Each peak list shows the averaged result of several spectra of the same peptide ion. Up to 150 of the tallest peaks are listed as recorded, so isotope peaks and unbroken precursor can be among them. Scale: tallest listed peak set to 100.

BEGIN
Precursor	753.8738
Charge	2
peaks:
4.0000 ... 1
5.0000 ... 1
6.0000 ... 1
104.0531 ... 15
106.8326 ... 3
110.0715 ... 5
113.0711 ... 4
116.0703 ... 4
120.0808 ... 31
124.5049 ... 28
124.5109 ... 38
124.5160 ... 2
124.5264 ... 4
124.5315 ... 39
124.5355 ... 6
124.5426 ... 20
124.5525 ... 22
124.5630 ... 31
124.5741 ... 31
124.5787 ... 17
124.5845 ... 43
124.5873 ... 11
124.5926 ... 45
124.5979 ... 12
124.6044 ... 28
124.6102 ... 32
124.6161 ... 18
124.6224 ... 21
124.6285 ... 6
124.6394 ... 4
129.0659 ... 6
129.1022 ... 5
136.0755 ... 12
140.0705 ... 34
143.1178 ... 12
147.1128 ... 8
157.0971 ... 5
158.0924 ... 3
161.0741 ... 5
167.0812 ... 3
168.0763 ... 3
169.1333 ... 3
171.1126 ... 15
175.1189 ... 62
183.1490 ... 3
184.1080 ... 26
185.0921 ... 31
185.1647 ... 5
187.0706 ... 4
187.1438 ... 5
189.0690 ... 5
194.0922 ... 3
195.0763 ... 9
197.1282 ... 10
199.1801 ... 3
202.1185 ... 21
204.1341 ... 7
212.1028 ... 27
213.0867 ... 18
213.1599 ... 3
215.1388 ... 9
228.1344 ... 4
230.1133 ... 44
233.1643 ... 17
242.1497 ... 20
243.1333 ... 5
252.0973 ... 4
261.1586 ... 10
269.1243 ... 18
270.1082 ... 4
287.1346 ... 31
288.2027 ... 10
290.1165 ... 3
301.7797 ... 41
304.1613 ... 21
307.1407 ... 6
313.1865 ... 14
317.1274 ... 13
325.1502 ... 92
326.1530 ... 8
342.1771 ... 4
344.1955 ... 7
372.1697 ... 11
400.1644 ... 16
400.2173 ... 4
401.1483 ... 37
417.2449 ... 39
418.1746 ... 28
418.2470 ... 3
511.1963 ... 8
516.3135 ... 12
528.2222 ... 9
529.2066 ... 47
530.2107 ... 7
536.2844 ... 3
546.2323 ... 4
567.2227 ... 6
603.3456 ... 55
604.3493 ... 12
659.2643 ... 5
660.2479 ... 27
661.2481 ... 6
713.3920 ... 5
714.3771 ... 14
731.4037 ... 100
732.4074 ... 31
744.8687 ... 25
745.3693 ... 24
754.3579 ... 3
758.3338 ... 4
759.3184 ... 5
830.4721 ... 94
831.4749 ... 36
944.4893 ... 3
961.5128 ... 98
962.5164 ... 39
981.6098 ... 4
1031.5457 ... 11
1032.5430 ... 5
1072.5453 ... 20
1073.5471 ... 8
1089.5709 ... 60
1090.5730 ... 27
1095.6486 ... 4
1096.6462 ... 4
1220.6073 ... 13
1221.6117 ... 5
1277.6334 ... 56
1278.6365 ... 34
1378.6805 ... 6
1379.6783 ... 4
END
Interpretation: QTGMQMVQSVLER (prob. 0.99)
Modified residues: none; Molecular formula: C61H107N19O21S2; Calculated mass: 1505.7330 Da; Intensity explained: 57%; Cleavages seen: 12 of 12; Protein match: Colanic acid biosynthesis protein WcaK (wcaK, P71242); Position in protein: 409-421
Peaks accounted for: 731.40 [y6], 961.51 [y8], 830.47 [y7], 175.12 [y1], 1089.57 [y9], 1277.63 [y11], 603.35 [y5], 529.21 [b5-NH3], 230.11 [b2], 962.52 [y8 iso1], 417.24 [y3], 401.15 [b4-NH3], 831.47 [y7 iso1], 1278.64 [y11 iso1], 287.13 [b3], 732.41 [y6 iso1], 418.17 [b4], 660.25 [b6-NH3], 212.10 [b2-H2O], 1090.57 [y9 iso1], 744.87 [p-H2O++], 745.37 [p-H2O++ iso1], 304.16 [y2], 202.12 [a2], 1072.55 [y9-NH3], 213.09 [b2-NH3], 269.12 [b3-H2O], 400.16 [b4-H2O], 104.05 [M immonium], 714.38 [y6-NH3], 317.13 [int GMQ], 1220.61 [y10], 604.35 [y5 iso1], 516.31 [y4], 215.14 [int LE-CO], 528.22 [b5-H2O], 1073.55 [y9-NH3 iso1], 530.21 [b5-NH3 iso1], 661.25 [b6-NH3 iso1], 1378.68 [y12], 659.26 [b6-H2O], 161.07 [int GM-CO], 1221.61 [y10 iso1], 243.13 [int LE], 185.16 [int VL-CO], 759.32 [b7-NH3], 189.07 [int GM], 713.39 [y6-H2O], 758.33 [b7-H2O], 1379.68 [y12 iso1], 228.13 [int VQ], 270.11 [b3-NH3], 546.23 [b5], 400.22 [y3-NH3], 158.09 [y1-NH3], 213.16 [int VL], 418.25 [y3 iso1], 290.12 [int TGM], 944.49 [y8-NH3], 536.28 [y9-H2O++]

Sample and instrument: This one is from Escherichia coli. Note that fragmentation was by HCD.